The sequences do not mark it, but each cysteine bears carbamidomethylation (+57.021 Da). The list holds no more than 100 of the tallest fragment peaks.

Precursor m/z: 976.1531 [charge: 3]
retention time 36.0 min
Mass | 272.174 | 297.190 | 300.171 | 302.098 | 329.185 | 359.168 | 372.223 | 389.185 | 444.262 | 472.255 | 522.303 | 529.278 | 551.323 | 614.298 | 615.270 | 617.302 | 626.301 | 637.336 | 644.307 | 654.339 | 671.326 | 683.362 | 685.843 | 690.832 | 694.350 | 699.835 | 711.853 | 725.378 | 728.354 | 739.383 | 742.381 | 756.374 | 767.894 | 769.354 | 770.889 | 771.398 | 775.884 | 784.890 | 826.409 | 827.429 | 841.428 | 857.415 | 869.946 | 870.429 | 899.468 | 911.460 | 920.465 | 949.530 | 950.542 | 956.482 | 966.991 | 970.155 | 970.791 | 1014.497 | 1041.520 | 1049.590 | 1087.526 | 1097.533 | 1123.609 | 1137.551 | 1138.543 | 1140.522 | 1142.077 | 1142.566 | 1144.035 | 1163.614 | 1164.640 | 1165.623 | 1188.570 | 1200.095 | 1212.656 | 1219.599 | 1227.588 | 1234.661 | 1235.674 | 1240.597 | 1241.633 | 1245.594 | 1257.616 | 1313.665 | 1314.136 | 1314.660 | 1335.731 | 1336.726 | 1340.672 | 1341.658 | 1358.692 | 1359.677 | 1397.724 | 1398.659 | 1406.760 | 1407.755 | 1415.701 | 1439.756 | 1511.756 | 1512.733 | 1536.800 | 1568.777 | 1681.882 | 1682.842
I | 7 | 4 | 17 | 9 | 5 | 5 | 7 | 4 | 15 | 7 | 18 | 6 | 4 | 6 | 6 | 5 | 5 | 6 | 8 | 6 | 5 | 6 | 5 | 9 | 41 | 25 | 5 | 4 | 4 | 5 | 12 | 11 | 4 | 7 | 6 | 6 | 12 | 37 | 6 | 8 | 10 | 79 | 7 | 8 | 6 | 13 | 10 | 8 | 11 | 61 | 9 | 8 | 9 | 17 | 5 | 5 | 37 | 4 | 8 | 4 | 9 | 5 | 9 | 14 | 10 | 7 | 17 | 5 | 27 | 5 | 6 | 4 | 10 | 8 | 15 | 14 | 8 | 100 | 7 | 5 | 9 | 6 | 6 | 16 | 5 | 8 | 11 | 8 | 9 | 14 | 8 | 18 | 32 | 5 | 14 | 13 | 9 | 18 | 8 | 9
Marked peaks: y4 = 522.303 | y5 = 637.336 | y6 = 694.350 | y7 = 857.415 | y8 = 956.482 | y9 = 1087.526 | y10 = 1188.570 | y11 = 1245.594 | y12 = 1358.692 | y13 = 1415.701 | y21(2+) = 1142.077 | b4 = 359.168 | b5 = 472.255 | b6 = 529.278 | b7 = 644.307 | b9 = 899.468 | b10 = 1014.497 | b12 = 1240.597 | b13 = 1341.658 | b13(2+) = 671.326 | b14 = 1398.659 | b14(2+) = 699.835 | b15 = 1511.756 | b15(2+) = 756.374 | b16 = 1568.777 | b16(2+) = 784.890 | b17 = 1681.882 | b17(2+) = 841.428 | b18(2+) = 869.946 | b19(2+) = 920.465 | y11-H2O = 1227.588 | y11-H2O(2+) = 614.298 | y12-H2O = 1340.672 | y23-NH3(2+) = 1219.599 | b7-H2O = 626.301 | b14-H2O(2+) = 690.832 | b16-H2O(2+) = 775.884 | b19-H2O(2+) = 911.460 | a5 = 444.262 | parent-H2O(3+) = 970.155 | int TGLG = 329.185 | int GTMV = 389.185
Best candidate: FGGPIGDVRDPETGLGIGTMVYGDFSIR
Certainty: 99%
Mass error: +1.5 ppm | Explained intensity: 62% | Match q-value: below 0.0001 | Neutral mass: 2925.437 Da | Order not shown by the fragments: F1-P4, V8-R9, P11-E12, F25-R28
Likely also present: GEDLEATADVAEVVSFAVK [z=2] - b3 = 302.098 | y5 = 551.323 | y9 = 949.530 | y12 = 1234.661 | y14 = 1406.760

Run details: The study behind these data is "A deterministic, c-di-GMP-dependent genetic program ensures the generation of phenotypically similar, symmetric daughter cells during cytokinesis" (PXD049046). Source species: Myxococcus xanthus. Recorded for this sample: material: cells; treatment: biotin 100 µM and cephalexin 35 µg/ml; time: 4 h; medium: 1% CTT liquid medium; extract: streptavidin enrichment of biotinylated proteins, on-bead tryptic digest. Proteolysis was carried out with trypsin. Fragmentation by HCD; spectra measured on Orbitrap Exploris 480.